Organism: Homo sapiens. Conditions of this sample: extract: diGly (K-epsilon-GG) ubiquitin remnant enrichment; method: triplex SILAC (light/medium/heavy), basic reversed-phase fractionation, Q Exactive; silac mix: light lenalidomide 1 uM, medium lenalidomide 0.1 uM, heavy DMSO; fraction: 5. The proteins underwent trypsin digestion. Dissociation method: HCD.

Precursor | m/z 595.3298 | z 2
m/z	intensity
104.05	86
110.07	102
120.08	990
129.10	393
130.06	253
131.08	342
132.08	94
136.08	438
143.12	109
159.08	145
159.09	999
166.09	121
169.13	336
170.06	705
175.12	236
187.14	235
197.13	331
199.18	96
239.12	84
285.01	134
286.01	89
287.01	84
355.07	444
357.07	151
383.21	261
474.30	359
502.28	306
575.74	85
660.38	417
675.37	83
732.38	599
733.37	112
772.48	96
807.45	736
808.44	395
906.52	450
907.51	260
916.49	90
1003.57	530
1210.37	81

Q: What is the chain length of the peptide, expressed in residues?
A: Length: 9 residues.

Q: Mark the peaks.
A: imm(F) = 120.08; imm(W) = 159.09; int(PV-28) = 169.13; y1 = 175.12; int(PV) = 197.13; b3 = 383.21; y4 = 474.30; y8(2+) = 502.28; y5 = 660.38; y6 = 807.45; y7 = 906.52; y8 = 1003.57

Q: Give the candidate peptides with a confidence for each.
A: WPVFWTVVR
Confidence: near certain
Also possible: none

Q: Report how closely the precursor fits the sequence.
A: A theoretical m/z of 595.3295 puts the error at +0.5 ppm.

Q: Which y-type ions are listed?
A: y1, y4, y5, y6, y7 and y8.